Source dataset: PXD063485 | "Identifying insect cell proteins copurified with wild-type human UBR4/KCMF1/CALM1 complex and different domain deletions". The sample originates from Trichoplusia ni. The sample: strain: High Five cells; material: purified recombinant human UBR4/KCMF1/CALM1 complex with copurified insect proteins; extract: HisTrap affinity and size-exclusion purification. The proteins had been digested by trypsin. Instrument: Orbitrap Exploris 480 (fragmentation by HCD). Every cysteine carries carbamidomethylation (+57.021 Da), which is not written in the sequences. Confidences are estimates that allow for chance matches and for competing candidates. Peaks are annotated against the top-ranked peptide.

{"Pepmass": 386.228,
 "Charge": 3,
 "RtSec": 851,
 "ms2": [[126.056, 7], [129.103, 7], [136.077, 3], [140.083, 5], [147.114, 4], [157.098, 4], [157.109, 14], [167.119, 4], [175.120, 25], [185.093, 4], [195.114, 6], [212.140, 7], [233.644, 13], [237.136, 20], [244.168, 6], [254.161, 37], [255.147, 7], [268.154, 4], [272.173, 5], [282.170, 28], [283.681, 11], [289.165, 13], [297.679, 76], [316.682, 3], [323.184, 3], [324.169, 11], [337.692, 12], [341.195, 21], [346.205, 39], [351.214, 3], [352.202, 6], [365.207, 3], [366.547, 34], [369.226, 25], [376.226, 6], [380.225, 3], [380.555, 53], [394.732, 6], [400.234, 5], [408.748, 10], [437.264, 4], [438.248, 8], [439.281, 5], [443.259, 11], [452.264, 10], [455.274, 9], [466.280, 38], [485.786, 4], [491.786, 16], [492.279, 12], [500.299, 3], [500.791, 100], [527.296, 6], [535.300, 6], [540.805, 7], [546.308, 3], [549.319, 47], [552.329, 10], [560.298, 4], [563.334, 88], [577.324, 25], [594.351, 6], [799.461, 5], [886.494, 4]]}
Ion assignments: 175.120 (y1), 272.173 (y2), 369.226 (y3), 466.280 (y4), 233.644 (y4^2+), 563.334 (y5), 282.170 (y5^2+), 408.748 (y7^2+), 452.264 (y8^2+), 500.791 (y9^2+), 254.161 (b2), 341.195 (b3), 438.248 (b4), 594.351 (b5), 297.679 (b5^2+), 346.205 (b6^2+), 394.732 (b7^2+), 443.259 (b8^2+), 491.786 (b9^2+), 157.109 (y1-H2O), 255.147 (y2-NH3), 351.214 (y3-H2O), 352.202 (y3-NH3), 546.308 (y5-NH3), 799.461 (y7-NH3), 400.234 (y7-NH3^2+), 886.494 (y8-NH3), 492.279 (y9-NH3^2+), 237.136 (b2-NH3), 323.184 (b3-H2O), 324.169 (b3-NH3), 577.324 (b5-NH3), 289.165 (b5-NH3^2+), 337.692 (b6-NH3^2+), 380.225 (precursor-H2O^3+), 380.555 (precursor-NH3^3+), 157.098 (internal PS-CO), 167.119 (internal PP-CO), 185.093 (internal PS), 195.114 (internal PP), 535.300 (internal PSPRP)
Top candidate: RPSPRPPPPR
Probability: 0.99
Calculated mass: 1155.6625 Da
Intensity explained: 80%
Precursor neutral mass: 1155.662 Da
Residues the ladder does not order: none